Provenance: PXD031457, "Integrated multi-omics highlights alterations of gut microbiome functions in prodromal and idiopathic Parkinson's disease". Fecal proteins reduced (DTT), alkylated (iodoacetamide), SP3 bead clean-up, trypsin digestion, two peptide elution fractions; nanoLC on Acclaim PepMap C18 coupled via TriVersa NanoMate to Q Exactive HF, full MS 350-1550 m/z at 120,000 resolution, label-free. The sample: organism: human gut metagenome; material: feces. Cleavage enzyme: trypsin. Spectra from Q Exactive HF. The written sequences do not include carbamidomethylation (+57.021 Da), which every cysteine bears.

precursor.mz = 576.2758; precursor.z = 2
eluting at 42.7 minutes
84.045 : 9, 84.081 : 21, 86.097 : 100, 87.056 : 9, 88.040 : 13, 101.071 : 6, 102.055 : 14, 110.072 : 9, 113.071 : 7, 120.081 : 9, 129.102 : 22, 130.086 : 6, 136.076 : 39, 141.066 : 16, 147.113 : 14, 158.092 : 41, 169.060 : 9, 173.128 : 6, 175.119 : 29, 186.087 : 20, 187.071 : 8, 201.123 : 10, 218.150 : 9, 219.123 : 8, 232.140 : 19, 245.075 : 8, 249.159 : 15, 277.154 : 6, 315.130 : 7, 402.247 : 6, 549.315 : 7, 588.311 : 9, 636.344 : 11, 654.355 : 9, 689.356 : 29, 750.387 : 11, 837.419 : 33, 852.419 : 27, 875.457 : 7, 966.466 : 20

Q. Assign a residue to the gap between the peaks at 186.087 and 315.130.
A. Peak-to-peak difference 129.043; matches glutamate (E), residue mass 129.043.

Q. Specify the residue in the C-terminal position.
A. Arginine, symbol R.

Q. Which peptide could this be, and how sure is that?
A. NAESNSFNIR, probability 99%

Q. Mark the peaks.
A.
- E-H2O immonium, 84.045
- L/I immonium, 86.097
- a1, 87.056
- E immonium, 102.055
- F immonium, 120.081
- a2, 158.092
- b2-NH3, 169.060
- y1, 175.119
- b2, 186.087
- b3, 315.130
- y3, 402.247
- y4, 549.315
- y5, 636.344
- y6, 750.387
- y7, 837.419
- y8, 966.466

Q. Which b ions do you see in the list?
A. b2 and b3.

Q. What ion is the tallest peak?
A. Assignment for m/z 86.097: L/I immonium, i.e. the immonium ion of leucine or isoleucine.

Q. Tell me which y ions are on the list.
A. y1, y3, y4, y5, y6, y7 and y8.

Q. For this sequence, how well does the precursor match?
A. Against the calculated m/z of 576.2756, the error is +0.3 ppm.